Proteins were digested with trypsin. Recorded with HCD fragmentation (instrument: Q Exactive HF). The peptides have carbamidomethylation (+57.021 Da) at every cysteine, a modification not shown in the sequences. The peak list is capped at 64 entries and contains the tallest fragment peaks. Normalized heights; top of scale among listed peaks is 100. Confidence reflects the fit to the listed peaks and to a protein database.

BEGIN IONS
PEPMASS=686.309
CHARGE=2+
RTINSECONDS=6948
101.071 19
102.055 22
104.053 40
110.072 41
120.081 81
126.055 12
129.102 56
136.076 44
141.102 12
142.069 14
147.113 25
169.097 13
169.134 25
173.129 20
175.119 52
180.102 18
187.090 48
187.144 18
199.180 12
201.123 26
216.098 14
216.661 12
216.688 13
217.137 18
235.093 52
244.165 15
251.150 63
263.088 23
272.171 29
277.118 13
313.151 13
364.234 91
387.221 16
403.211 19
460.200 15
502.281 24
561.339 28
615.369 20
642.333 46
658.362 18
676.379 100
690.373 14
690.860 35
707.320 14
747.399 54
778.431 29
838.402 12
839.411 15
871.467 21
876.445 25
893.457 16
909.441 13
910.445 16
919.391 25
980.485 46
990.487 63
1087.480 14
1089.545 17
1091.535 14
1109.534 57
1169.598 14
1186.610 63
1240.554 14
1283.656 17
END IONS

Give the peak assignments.
ion	m/z
y1 +R	175.119
y2 +P	272.171
y3 +M	403.211
y4 +V	502.281
y5 +I	615.369
y6 +Y	778.431
y7 +D	893.457
y8 +S	980.485
y9 +E	1109.534
y10 +M	1240.554
b2 +MM	263.088
y7-NH3	876.445
y9-H2O	1091.535
a2	235.093
E immonium	102.055
M immonium	104.053
Y immonium	136.076

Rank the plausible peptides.
MMESDYIVMPR (confidence 0.99)

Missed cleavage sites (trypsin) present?
No.

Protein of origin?
Adhesion G protein-coupled receptor B3 (ADGRB3, O60242), residues 1303 to 1313.

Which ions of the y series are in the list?
y1, y2, y3, y4, y5, y6, y7, y8, y9 and y10.